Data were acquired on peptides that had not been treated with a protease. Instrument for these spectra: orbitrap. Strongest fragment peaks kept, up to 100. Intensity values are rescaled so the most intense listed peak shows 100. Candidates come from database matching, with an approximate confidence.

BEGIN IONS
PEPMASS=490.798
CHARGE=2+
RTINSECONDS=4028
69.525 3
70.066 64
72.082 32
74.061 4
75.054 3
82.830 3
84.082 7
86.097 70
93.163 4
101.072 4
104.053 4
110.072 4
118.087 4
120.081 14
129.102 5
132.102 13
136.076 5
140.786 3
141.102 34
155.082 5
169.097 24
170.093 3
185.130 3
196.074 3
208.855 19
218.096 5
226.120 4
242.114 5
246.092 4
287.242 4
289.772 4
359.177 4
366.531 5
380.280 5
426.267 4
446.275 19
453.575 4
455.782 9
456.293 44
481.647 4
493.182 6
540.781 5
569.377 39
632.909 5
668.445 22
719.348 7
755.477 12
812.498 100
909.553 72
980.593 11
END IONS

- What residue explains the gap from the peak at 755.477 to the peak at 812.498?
  Spacing 57.021 -> glycine (G), residue mass 57.021.

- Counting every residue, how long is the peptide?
  Peptide length = 10 residues.

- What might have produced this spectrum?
  APGSVLPRAL (confident)

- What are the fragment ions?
  - P immonium, 70.066
- V immonium, 72.082
- L/I immonium, 86.097
- y1, 132.102
- a2, 141.102
- internal-PG, 155.082
- b2, 169.097
- y2-H2O, 185.130
- b3, 226.120
- internal-PGS, 242.114
- y9-H2O(2+), 446.275
- y4, 456.293
- y5, 569.377
- y6, 668.445
- y7, 755.477
- y8, 812.498
- y9, 909.553
- precursor, 980.593

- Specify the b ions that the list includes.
  b2 and b3.